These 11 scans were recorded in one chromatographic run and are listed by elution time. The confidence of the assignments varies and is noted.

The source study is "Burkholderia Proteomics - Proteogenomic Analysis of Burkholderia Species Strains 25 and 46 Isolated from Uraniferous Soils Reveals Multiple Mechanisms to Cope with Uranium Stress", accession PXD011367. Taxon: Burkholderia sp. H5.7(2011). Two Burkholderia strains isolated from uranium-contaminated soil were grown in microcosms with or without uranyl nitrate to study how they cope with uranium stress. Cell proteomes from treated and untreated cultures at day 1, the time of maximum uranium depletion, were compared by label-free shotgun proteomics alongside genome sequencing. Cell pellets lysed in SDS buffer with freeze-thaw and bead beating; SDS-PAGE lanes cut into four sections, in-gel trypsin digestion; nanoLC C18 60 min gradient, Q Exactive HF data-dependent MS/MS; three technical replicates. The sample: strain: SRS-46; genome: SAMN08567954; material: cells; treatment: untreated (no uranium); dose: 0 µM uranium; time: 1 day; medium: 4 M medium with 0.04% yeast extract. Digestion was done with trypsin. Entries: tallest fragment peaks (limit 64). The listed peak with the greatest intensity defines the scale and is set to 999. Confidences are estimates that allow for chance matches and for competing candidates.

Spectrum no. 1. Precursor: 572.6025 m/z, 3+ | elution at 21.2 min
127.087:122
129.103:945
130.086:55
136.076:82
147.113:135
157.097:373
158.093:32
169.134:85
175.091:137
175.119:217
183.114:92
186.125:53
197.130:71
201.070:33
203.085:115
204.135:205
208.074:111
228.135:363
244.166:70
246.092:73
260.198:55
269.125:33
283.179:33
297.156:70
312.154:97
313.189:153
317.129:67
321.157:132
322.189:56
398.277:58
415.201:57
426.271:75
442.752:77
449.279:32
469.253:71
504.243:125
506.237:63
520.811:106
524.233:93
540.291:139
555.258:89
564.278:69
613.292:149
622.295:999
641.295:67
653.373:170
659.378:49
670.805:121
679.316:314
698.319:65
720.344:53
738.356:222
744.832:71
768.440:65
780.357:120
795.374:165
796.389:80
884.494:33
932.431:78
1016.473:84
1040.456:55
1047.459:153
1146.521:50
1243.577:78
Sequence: GVAMNPVDH[+57.0215]PHGGGEGK
Estimated confidence: 60%
Other candidates: GVAMNPVDHPH[+57.0215]GGGEGK (10%)
The doubt is over which residue is modified.
Fragment ions for the first candidate:
  129.10 a2
  130.09 y1-NH3
  147.11 y1
  157.10 b2
  169.13 int. PV-CO
  175.09 int. AM-CO
  186.13 y2-H2O
  197.13 int. PV
  203.09 int. AM
  204.14 y2
  228.14 b3
  246.09 int. MN
  312.15 y7-H2O(2+)
  317.13 int. AMN
  321.16 y7(2+)
  504.24 y6
  506.24 int. PVDH[+57.0215]
  524.23 y10(2+)
  613.29 y12-H2O(2+)
  622.30 y12(2+)
  641.30 y7
  670.81 y13-NH3(2+)
  679.32 y13(2+)
  720.34 y8-H2O
  738.36 y8
  744.83 y14(2+)
  780.36 y15(2+)
  932.43 y9
  1047.46 y10
  1146.52 y11
  1243.58 y12

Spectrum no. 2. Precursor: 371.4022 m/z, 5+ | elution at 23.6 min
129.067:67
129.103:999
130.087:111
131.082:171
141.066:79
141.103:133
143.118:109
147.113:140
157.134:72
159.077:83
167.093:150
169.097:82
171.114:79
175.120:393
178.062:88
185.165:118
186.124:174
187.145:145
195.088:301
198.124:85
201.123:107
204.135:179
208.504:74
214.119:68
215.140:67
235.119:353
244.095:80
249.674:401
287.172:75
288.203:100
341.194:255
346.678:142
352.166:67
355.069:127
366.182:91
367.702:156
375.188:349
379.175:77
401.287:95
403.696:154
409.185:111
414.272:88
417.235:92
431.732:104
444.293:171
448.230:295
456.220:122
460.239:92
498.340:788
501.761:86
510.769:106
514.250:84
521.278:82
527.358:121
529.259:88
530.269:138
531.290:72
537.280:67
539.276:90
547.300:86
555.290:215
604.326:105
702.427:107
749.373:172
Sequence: no confident match

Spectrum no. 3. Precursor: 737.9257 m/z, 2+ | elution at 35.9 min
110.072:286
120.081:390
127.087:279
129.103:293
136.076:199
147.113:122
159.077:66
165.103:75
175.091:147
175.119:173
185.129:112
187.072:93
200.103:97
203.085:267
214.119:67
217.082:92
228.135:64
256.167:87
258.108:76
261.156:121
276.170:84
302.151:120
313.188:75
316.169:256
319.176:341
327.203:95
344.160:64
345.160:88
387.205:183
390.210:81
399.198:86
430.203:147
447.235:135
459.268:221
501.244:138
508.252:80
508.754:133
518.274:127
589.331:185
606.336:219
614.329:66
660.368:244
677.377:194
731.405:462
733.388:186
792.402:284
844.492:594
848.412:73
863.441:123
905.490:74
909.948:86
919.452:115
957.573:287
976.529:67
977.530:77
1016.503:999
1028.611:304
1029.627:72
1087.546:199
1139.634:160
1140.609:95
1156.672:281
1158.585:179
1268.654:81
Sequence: FK[+43.0058]QAIIAAGSQAVK
Estimated confidence: 90%
Other candidates: -
Theoretical neutral mass: 1473.8304 Da; Residues the ladder does not order: F1-K2, G9-V13
Fragment ions:
  120.08 Imm-F
  129.10 y1-H2O
  147.11 y1
  200.10 int. AAG
  256.17 int. IAA
  302.15 b2-NH3
  313.19 int. QAI
  319.18 b2
  344.16 int. AGSQ
  447.24 b3
  501.24 b4-NH3
  518.27 b4
  589.33 y6
  606.34 b12-H2O(2+)
  614.33 b5-NH3
  660.37 y7
  731.41 y8
  844.49 y9
  957.57 y10
  1028.61 y11
  1139.63 y12-NH3
  1140.61 b11-H2O
  1156.67 y12

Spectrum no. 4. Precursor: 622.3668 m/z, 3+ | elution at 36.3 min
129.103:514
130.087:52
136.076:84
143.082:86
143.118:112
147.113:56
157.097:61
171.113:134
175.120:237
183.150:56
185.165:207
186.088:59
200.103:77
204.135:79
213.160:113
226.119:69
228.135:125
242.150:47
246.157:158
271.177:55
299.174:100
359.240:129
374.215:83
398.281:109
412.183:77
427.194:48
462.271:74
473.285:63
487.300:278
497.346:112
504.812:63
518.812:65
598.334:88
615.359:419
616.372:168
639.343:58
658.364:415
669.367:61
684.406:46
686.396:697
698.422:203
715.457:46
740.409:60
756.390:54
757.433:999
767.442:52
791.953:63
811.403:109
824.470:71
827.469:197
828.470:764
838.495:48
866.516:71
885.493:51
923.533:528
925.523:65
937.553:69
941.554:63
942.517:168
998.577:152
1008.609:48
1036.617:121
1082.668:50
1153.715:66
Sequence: KVAVVGSGPAGLAAAQQLAR isolated at M+1
Estimated confidence: 99%
Other candidates: -
Theoretical neutral mass: 1863.0690 Da; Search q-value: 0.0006; Residues the ladder does not order: K1-V4, G6-G8, P9-A10
Fragment ions:
  129.10 int. VG-CO
  143.08 int. AA
  143.12 int. VA-CO
  157.10 int. VG
  171.11 int. VA
  175.12 y1
  200.10 int. AQ
  226.12 int. GPA
  242.15 int. QL
  246.16 y2
  359.24 y3
  398.28 b4
  462.27 b11(2+)
  487.30 y4
  497.35 b5
  518.81 b12(2+)
  598.33 y5-NH3
  615.36 y5
  669.37 y6-NH3
  686.40 y6
  698.42 b8
  740.41 y7-NH3
  757.43 y7
  828.47 y8
  866.52 b10
  923.53 b11
  941.55 y9
  998.58 y10
  1036.62 b12

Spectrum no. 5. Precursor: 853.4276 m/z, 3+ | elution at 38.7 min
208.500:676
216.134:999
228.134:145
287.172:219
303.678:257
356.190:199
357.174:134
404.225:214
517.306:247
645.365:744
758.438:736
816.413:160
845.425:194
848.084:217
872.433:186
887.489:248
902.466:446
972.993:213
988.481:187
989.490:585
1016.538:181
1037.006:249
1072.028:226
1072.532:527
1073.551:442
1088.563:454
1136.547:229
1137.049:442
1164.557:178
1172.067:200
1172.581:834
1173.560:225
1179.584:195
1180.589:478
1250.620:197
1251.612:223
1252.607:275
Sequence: SKAEAESLYQSKYE[+57.0215]ELQITAGR
Estimated confidence: 25%
Other candidates: SKAEAE[+57.0215]SLYQSKYEELQITAGR (25%); SKAEAESLYQSK[+57.0215]YEELQITAGR (15%)
The doubt is over which residue is modified.
Fragment ions for the first candidate:
  216.13 b2
  287.17 b3
  404.23 y4
  517.31 y5
  645.37 y6
  758.44 y7
  816.41 b8
  887.49 y8
  1072.03 y18(2+)
  1072.53 y18(2+) isotope
  1073.55 y9
  1136.55 y19(2+)
  1137.05 y19(2+) isotope
  1172.07 y20(2+)

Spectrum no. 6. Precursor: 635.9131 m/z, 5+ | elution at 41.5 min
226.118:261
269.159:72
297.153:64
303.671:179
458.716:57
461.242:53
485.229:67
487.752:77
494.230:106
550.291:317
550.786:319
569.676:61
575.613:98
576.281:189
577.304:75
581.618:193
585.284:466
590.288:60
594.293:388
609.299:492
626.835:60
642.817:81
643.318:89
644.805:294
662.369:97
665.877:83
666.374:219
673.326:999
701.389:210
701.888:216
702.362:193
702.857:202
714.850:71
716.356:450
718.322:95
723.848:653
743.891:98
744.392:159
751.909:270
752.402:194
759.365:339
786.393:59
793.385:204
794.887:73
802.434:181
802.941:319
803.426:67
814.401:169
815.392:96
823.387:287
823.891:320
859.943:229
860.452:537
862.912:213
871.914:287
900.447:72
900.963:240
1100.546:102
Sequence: VETHNHPTAISPFPGAATGAGGEIRDEGATGR isolated at M+2
Estimated confidence: 99%
Other candidates: -
Theoretical neutral mass: 3172.5286 Da; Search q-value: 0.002; Residues the ladder does not order: V1-T3, H4-H6, G21-E23, I24-D26, G28-R32
Fragment ions:
  226.12 int. PGA
  297.15 int. PGAA
  458.72 b8(2+)
  461.24 y5
  485.23 b9-H2O(2+)
  487.75 y9(2+)
  494.23 b9(2+)
  550.79 b10(2+)
  569.68 y29(5+)
  581.62 y19(3+)
  585.28 b11-H2O(2+)
  590.29 y6
  594.29 b11(2+)
  609.30 y12(2+)
  642.82 b12(2+)
  643.32 b12(2+) isotope
  644.81 y13(2+)
  673.33 y14(2+)
  714.85 y15-H2O(2+)
  716.36 b13(2+)
  718.32 b6
  723.85 y15(2+)
  759.37 y16(2+)
  793.39 b15(2+)
  794.89 y17(2+)
  814.40 y18-H2O(2+)
  815.39 b7
  823.39 y18(2+)
  823.89 y18(2+) isotope
  862.91 y19-H2O(2+)
  871.91 y19(2+)
  1100.55 b10

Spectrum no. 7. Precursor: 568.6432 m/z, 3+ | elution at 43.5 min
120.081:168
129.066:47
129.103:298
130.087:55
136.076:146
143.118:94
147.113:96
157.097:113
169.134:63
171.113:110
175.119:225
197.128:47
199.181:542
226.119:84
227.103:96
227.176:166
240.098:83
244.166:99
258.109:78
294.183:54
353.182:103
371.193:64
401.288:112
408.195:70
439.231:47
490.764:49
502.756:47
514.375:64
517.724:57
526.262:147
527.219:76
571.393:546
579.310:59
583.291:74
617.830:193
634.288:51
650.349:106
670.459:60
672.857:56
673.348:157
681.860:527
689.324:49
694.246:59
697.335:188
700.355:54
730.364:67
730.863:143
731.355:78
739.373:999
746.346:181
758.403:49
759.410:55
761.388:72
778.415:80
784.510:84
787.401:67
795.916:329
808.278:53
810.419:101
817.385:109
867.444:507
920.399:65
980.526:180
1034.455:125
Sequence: LLDQGQAGDNVGILLR + a sodium ion in place of a proton (+21.982 Da) (site open)
Estimated confidence: 90%
Other candidates: -
Fragment ions:
  129.07 int. AG
  129.10 int. VG-CO
  143.12 int. GI-CO
  157.10 int. VG
  171.11 int. GI
  175.12 y1
  199.18 a2
  227.18 b2
  401.29 y3
  514.38 y4
  571.39 y5
  617.83 y12(2+)
  670.46 y6
  672.86 y13-H2O(2+)
  673.35 y13-NH3(2+)
  681.86 y13(2+)
  730.36 y14-H2O(2+)
  730.86 y14-NH3(2+)
  739.37 y14(2+)
  784.51 y7
  787.40 y15-NH3(2+)
  795.92 y15(2+)
  1034.46 b10

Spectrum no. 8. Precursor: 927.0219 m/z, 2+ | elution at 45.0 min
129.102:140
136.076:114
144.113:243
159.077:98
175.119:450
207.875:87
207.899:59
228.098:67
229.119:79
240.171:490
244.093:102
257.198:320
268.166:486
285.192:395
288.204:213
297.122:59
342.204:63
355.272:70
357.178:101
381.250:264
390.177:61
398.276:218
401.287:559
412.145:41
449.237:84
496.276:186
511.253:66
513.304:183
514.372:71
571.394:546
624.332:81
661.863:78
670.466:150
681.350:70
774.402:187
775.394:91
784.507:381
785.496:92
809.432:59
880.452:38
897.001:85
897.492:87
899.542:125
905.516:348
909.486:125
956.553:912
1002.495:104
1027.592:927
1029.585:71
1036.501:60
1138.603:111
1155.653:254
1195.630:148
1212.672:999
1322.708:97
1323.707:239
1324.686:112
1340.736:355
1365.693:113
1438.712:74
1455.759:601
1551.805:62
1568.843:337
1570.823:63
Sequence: [+43.0058]-KLLDQGQAGDNVGILLR
Estimated confidence: 70%
Other candidates: K[+43.0058]LLDQGQAGDNVGILLR (20%)
The doubt is over which residue is modified.
Fragment ions for the first candidate:
  144.11 a1
  175.12 y1
  229.12 int. LD
  244.09 int. DQ
  257.20 a2
  268.17 b2-NH3
  285.19 b2
  288.20 y2
  342.20 int. LLD
  357.18 int. LDQ
  381.25 b3-NH3
  398.28 b3
  401.29 y3
  496.28 b4-NH3
  513.30 b4
  514.37 y4
  571.39 y5
  624.33 b5-NH3
  661.86 y13-H2O(2+)
  670.47 y6
  784.51 y7
  880.45 b8-NH3
  899.54 y8
  956.55 y9
  1027.59 y10
  1155.65 y11
  1212.67 y12
  1322.71 y13-H2O
  1323.71 y13-NH3
  1340.74 y13
  1455.76 y14
  1551.81 y15-NH3
  1568.84 y15

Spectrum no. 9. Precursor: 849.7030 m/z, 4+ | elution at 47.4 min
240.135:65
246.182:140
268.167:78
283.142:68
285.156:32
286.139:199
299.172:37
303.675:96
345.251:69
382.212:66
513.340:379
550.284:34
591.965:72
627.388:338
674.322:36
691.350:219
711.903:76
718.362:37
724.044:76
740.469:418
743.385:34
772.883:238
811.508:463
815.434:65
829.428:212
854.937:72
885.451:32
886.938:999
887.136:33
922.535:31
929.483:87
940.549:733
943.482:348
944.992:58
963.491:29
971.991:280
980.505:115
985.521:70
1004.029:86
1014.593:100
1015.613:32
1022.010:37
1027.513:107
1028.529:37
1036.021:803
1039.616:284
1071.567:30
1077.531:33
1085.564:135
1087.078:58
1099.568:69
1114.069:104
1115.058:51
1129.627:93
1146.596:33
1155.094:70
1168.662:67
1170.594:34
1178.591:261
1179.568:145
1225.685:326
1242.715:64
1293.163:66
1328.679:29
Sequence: KLLM[+15.9949]PDRDNPGQYIDIGQVGEVEAINPAVVK isolated at M+1
Estimated confidence: 95%
Other candidates: KLLMP[+15.9949]DRDNPGQYIDIGQVGEVEAINPAVVK isolated at M+1 (5%)
The doubt is over which residue is modified.
Theoretical neutral mass: 3393.7602 Da; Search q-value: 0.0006; Residues the ladder does not order: K1-D8, P10-Q12, P27-A28, V30-K31
Fragment ions for the first candidate:
  246.18 y2
  268.17 int. PAV
  283.14 int. PGQ
  285.16 int. GQV
  286.14 int. DIG
  299.17 int. IGQ
  345.25 y3
  382.21 int. NPAV
  513.34 y5
  550.28 b9(2+)
  627.39 y6
  674.32 int. PGQYID
  691.35 b12(2+)
  724.04 b19(3+)
  740.47 y7
  772.88 b13(2+)
  811.51 y8
  829.43 b14(2+)
  886.94 b15(2+)
  922.54 y9-H2O
  940.55 y9
  943.48 b16(2+)
  971.99 b17(2+)
  985.52 b8
  1027.51 b18-NH3(2+)
  1036.02 b18(2+)
  1039.62 y10
  1071.57 a9
  1085.56 b19(2+)
  1099.57 b9
  1114.07 b20(2+)
  1168.66 y11
  1178.59 b21(2+)
  1225.69 y12

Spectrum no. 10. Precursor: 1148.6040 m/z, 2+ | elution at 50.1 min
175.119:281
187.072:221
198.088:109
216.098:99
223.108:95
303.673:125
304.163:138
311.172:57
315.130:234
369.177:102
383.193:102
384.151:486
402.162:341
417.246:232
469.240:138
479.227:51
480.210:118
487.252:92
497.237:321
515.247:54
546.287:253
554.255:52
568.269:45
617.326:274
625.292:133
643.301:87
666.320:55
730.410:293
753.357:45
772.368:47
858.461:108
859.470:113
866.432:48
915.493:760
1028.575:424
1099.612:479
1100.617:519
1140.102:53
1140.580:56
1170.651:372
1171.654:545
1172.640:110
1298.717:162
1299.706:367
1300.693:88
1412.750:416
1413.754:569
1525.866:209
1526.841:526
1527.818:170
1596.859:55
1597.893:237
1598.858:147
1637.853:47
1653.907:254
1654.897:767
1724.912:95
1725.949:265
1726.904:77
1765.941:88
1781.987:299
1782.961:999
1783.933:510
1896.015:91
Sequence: unassigned

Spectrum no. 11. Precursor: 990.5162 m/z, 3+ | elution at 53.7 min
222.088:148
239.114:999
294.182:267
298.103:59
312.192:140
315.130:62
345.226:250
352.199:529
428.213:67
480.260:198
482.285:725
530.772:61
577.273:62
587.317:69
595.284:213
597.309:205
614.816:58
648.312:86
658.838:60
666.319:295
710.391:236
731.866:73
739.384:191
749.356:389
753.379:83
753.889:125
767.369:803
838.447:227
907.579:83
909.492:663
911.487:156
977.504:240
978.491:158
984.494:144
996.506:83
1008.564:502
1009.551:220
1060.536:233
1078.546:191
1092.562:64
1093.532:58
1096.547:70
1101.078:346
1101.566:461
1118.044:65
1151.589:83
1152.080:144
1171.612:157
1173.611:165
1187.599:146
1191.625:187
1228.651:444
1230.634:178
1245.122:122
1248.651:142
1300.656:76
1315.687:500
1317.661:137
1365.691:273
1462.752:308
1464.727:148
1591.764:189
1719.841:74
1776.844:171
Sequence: THLQDATPLTLGQEFSGYVAQLDHGIR isolated at M+2
Estimated confidence: 60%
Other candidates: THLQDATPLTLGQ[+0.9840]EFSGYVAQLDHGIR isolated at M+1 (35%)
A deamidated peptide is hard to tell from a heavier isotope of the unmodified one.
Fragment ions for the first candidate:
  239.11 b2
  294.18 int. TPL-H2O
  312.19 int. TPL
  315.13 int. QDA
  345.23 y3
  352.20 b3
  428.21 int. LQDA
  480.26 b4
  482.29 y4
  530.77 b10-H2O(2+)
  577.27 b5-H2O
  587.32 b11-H2O(2+)
  595.28 b5
  597.31 y5
  614.82 y11(2+)
  648.31 b6-H2O
  666.32 b6
  710.39 y6
  731.87 y13(2+)
  749.36 b7-H2O
  753.38 b14(2+)
  767.37 b7
  838.45 y7
  909.49 y8
  977.50 b9
  1008.56 y9
  1060.54 b10-H2O
  1078.55 b10
  1092.56 y20-NH3(2+)
  1101.08 y20(2+)
  1151.59 y21(2+)
  1171.61 y10
  1173.61 b11-H2O
  1191.63 b11
  1228.65 y11
  1230.63 b12-H2O
  1248.65 b12
  1315.69 y12
  1462.75 y13
  1591.76 y14
  1719.84 y15
  1776.84 y16